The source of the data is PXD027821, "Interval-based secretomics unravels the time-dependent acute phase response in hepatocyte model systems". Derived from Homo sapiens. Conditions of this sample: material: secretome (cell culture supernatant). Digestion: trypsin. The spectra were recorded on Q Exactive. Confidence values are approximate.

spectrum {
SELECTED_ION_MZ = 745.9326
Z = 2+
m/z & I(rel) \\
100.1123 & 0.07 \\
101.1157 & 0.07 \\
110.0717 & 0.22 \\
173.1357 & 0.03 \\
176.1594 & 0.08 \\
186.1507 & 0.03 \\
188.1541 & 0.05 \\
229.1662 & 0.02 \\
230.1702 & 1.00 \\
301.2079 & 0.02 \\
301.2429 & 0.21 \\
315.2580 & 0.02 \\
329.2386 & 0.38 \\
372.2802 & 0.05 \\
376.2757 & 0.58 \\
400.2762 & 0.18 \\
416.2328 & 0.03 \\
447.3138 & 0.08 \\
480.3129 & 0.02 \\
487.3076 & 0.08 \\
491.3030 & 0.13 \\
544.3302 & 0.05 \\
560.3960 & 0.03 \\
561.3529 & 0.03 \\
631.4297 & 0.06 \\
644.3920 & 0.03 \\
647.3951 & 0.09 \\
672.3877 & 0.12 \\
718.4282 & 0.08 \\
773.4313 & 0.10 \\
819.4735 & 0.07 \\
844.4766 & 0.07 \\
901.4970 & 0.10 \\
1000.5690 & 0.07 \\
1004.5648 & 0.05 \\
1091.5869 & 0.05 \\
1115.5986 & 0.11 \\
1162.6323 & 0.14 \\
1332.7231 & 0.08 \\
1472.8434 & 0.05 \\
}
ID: (+229.16)-VASGQTAGVDK(+229.16) (prob. 0.99)
Mods: a TMT 6/10/11-plex tag on the N-terminus and a TMT 6/10/11-plex tag on K11 | Mass error: +0.0 ppm | Explained intensity: 79% | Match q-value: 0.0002 | Protein: Echinoderm microtubule-associated protein-like 3 (EML3, Q32P44) | Position in protein: 320-330 | Species: Homo sapiens | Measured neutral mass: 1489.851 Da | Residues whose order the peaks leave open: none
Annotated peaks: {"230.17": "intact tag", "301.24": "a1", "329.24": "b1", "372.28": "a2", "376.28": "y1", "400.28": "b2", "487.31": "b3", "491.30": "y2", "544.33": "b4", "644.39": "a5", "647.40": "y4", "672.39": "b5", "718.43": "y5", "773.43": "b6", "819.47": "y6", "844.48": "b7", "901.50": "b8", "1000.57": "b9", "1004.56": "y8", "1091.59": "y9", "1115.60": "b10", "1162.63": "y10"}